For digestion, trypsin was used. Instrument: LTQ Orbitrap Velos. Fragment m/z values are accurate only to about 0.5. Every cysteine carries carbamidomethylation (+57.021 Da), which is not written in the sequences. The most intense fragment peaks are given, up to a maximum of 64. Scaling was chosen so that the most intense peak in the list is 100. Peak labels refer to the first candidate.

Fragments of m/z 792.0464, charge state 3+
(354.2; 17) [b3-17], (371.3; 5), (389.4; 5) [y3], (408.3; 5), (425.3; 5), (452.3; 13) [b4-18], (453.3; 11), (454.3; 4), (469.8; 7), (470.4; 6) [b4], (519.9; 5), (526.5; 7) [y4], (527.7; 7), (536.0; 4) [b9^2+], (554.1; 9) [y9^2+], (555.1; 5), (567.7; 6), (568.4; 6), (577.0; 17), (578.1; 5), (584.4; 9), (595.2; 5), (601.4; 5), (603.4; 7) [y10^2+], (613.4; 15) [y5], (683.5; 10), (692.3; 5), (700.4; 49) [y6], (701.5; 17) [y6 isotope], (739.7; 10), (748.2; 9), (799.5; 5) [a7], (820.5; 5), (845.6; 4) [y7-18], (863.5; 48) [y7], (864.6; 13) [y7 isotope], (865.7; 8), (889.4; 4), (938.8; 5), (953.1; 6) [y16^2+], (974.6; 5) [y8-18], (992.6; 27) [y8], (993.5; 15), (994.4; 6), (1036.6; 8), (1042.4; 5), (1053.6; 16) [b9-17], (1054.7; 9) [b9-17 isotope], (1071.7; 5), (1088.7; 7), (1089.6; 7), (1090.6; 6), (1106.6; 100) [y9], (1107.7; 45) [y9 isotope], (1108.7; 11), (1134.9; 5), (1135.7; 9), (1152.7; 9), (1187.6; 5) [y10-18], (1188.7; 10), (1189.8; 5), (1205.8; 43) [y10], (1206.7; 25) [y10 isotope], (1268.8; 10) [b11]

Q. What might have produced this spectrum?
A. QNQVKDNENVVNEYSSHLEK
Probability correct: 0.99
Alternative assignments: none in contention

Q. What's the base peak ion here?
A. That peak, m/z 1106.6, is y9: the last 9 residues (NEYSSHLEK), charge 1+.

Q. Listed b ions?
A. b4, b9 and b11.